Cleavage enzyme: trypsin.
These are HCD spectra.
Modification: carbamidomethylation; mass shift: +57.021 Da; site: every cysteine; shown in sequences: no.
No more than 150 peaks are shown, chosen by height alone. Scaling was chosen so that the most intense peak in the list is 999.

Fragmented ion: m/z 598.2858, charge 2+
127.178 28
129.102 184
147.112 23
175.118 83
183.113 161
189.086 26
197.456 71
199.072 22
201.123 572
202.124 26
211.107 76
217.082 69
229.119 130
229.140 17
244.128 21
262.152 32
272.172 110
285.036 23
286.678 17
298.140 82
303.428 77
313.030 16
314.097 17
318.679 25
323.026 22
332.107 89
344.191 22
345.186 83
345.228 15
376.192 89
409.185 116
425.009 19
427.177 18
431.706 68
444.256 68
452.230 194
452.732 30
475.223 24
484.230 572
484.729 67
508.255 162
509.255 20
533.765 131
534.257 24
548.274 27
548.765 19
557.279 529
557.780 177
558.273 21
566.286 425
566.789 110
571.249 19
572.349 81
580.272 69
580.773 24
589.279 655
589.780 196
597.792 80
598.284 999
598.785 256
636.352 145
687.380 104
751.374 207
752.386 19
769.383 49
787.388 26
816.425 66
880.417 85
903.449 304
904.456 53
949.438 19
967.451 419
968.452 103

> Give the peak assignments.
- y1, 175.118
- internal SE-28, 189.086
- internal SE-18, 199.072
- a2, 201.123
- a2 13C, 202.124
- b2-18, 211.107
- internal SE, 217.082
- b2, 229.119
- internal DK, 244.128
- y2, 262.152
- y5-64(2+), 286.678
- b3-18, 298.140
- internal SED-18, 314.097
- y5(2+), 318.679
- internal SED, 332.107
- y6-64(2+), 344.191
- y3-64, 345.186
- y6(2+), 376.192
- y3, 409.185
- b4-18, 427.177
- y7-18(2+), 431.706
- y4-64, 444.256
- y8-64(2+), 452.230
- y8-64(2+) 13C, 452.732
- y8-18(2+), 475.223
- y8(2+), 484.230
- y8(2+) 13C, 484.729
- y4, 508.255
- y4 13C, 509.255
- y9(2+), 533.765
- precursor-64(2+), 566.286
- precursor-64(2+) 13C, 566.789
- y5-64, 572.349
- precursor-18(2+), 589.279
- precursor-18(2+) 13C, 589.780
- precursor(2+), 598.284
- precursor(2+) 13C, 598.785
- y5, 636.352
- y6-64, 687.380
- y6, 751.374
- b7-18, 769.383
- b7, 787.388
- y7-64, 816.425
- y7, 880.417
- y8-64, 903.449
- y8-64 13C, 904.456
- y8-18, 949.438
- y8, 967.451
- y8 13C, 968.452

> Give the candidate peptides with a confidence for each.
EVSEDKVM[Oxidation]SR, 0.99

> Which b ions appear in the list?
b2 and b7.

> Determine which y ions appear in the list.
y1, y2, y3, y4, y5, y6, y7, y8 and y9.

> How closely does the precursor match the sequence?
Theory gives m/z 598.2848; the error is then +1.7 ppm.

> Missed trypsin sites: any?
After K6; 1 in total.